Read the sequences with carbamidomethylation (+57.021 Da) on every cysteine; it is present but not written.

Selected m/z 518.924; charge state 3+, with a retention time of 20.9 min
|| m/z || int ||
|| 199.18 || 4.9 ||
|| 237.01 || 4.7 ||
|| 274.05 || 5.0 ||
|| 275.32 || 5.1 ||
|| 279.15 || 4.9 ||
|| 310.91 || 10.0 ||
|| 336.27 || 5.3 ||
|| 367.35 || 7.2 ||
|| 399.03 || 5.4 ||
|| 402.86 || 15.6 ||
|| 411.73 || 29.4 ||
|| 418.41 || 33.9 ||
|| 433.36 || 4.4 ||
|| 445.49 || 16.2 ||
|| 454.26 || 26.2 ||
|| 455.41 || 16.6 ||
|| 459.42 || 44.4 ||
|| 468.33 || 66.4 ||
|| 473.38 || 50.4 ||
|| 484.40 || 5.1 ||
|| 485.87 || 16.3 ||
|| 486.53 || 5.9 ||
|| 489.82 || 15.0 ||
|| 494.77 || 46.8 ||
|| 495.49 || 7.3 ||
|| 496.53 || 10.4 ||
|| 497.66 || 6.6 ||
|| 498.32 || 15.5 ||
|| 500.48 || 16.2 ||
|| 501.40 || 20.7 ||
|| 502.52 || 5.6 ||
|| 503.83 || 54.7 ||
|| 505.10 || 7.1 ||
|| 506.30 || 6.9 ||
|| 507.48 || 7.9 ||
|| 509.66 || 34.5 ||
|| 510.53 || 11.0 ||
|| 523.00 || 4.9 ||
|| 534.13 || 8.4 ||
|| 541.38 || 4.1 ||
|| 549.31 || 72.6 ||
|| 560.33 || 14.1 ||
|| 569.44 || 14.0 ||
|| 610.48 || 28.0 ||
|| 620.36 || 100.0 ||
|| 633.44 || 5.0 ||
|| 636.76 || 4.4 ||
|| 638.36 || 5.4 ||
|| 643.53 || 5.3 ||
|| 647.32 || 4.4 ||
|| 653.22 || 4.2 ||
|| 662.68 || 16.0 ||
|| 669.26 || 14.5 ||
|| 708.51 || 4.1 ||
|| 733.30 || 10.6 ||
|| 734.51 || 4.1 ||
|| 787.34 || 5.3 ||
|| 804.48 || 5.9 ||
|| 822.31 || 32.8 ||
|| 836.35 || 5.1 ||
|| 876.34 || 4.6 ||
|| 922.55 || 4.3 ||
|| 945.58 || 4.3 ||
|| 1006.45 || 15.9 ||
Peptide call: SIHGQSPDIAMGVDK
Certainty: 99%
Modifications: none
Formula: C65H107N19O23S
Intensity explained: 63%
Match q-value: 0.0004
Protein match: S-adenosylmethionine synthase (metK, A0A136WBY3)
Taxon: Anaerotignum neopropionicum
Observed mass: 1553.750 Da
Ion assignments:
y5++	275.32
y6++	310.91
b8-H2O++	402.86
b8++	411.73
y4+	418.41
b9-H2O++	459.42
b9++	468.33
y9++	473.38
b10-H2O++	494.77
b10++	503.83
y5+	549.31
b11-H2O++	560.33
b11++	569.44
b6+	610.48
y6+	620.36
b13++	647.32
y7+	733.30
b8-H2O+	804.48
b8+	822.31
y9+	945.58
b10+	1006.45

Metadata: The study's record names Acetobacterium wieringae and Anaerotignum neopropionicum DSM 3847. Conditions of this sample: strain: Acetobacterium wieringae strain JM + Anaerotignum neopropionicum DSM 3847; material: cell pellet; treatment: carbon monoxide with 20 mM acetate; medium: basal medium with 1 mM formate, 0.1 g/L yeast extract, 20 mM acetate, CO/N2/CO2 (50:30:20) headspace; time: day 15; extract: SDS lysate, in-gel trypsin digest; fraction: gel slice 2. Proteolytic enzyme: trypsin. The peptide ions were fragmented by CID; the mass spectrometer was LTQ Orbitrap. Expect fragment mass errors of up to 0.5 m/z.